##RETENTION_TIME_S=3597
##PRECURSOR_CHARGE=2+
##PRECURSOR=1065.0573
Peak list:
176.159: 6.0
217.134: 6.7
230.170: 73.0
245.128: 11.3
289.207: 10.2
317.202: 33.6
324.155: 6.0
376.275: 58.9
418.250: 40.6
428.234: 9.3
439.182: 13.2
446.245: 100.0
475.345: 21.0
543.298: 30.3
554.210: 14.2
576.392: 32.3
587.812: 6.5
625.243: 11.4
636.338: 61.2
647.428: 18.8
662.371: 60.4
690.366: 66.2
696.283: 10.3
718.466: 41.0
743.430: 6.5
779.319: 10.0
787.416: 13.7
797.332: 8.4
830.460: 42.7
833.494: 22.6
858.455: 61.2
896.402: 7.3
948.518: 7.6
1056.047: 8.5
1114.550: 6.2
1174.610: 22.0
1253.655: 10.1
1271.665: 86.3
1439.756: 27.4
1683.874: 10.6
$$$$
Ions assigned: 446.245 b2; 1271.665 y10; 230.170 whole tag; 690.366 b4; 636.338 y10^2; 858.455 b6; 662.371 a4; 376.275 y1; 830.460 a6; 718.466 y5; 418.250 a2; 317.202 b1; 576.392 y3; 543.298 b3; 1439.756 y12; 833.494 y6; 1174.610 y9; 475.345 y2; 647.428 y4; 554.210 internal PPEDD; 787.416 b5; 439.182 internal PPED; 625.243 internal PPEDDA; 245.128 internal PF; 1683.874 y14; 289.207 a1; 1253.655 y10-H2O; 428.234 b2-H2O; 1056.047 p-H2O^2; 948.518 y7; 217.134 internal PF-CO; 587.812 y9^2; 324.155 internal PPE
Possible sequences:
1. (+229.16)-SEPFPAPPEDDAATVK(+229.16) (0.99)
Modified residues: a TMT 6/10/11-plex tag on the N-terminus and a TMT 6/10/11-plex tag on K16; Formula: C90[13C]8H151N19[15N]2O31; Matched intensity: 95%; Backbone bonds with an ion: 14 of 15; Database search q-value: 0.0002; Source protein: Katanin p80 WD40 repeat-containing subunit B1 (Katnb1, Q8BG40); Residues: 400-415; Measured neutral mass: 2128.100 Da; Residues whose order the peaks leave open: P8-E9

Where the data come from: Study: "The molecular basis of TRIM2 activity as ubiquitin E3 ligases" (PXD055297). Organisms in this study: Homo sapiens and Mus musculus. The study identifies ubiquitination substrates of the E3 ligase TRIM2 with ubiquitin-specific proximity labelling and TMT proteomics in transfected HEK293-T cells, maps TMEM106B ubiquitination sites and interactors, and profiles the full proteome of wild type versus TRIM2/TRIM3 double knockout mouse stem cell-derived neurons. Conditions of this sample: method: TMT isobaric labelling, high pH reversed-phase fractionation, nanoLC-MS/MS DDA; fraction: fraction 7. Proteolysis: trypsin. Fragmentation was done with HCD.